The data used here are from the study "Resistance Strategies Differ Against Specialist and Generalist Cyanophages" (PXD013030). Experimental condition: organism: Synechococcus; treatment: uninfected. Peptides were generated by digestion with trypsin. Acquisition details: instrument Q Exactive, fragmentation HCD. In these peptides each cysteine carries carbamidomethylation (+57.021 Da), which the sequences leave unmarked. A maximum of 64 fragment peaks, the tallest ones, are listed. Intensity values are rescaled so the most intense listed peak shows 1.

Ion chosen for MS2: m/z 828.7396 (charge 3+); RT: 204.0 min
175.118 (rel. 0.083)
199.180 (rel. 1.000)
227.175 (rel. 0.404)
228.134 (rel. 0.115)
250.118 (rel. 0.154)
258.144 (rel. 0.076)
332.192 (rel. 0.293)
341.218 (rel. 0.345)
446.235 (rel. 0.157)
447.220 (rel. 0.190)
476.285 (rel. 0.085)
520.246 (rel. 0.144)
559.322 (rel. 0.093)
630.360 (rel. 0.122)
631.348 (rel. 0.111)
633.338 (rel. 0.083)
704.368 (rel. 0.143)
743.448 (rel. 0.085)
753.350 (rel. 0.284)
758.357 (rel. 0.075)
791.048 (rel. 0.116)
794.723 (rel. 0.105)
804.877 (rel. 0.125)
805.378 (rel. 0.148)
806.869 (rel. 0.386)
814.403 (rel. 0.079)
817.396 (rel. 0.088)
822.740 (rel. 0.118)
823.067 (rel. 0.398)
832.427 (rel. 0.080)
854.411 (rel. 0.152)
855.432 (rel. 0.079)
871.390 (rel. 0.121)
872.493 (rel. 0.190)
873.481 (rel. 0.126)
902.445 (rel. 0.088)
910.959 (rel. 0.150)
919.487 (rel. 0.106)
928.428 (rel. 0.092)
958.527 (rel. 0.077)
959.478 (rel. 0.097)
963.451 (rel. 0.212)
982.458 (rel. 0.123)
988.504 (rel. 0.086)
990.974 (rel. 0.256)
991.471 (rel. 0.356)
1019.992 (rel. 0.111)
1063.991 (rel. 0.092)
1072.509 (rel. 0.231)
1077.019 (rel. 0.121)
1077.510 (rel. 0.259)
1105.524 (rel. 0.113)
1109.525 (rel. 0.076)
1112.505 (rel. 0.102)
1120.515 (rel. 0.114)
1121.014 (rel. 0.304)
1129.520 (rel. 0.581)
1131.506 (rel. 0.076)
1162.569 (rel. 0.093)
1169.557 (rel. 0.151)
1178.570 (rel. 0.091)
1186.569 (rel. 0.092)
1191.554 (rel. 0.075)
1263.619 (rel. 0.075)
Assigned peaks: 199.180 a2, 227.175 b2, 228.134 internal IN, 258.144 y2-NH3, 332.192 y3, 341.218 b3, 446.235 y4, 559.322 y5, 630.360 y6, 743.448 y7, 753.350 y21^3, 791.048 y22^3, 804.877 y16^2, 805.378 y16^2 isotope, 822.740 prec-H2O^3, 823.067 prec-NH3^3, 854.411 y17^2, 872.493 y8, 902.445 y18-NH3^2, 910.959 y18^2, 982.458 y19-NH3^2, 990.974 y19^2, 991.471 y19^2 isotope, 1063.991 y20-NH3^2, 1072.509 y20^2, 1120.515 y10-H2O, 1121.014 y21-NH3^2, 1129.520 y21^2
Shortlist:
1. LINYCLVTGGTGPLDELAINGQK and a calcium ion in place of two protons (+37.947 Da), position not fixed by the fragments: high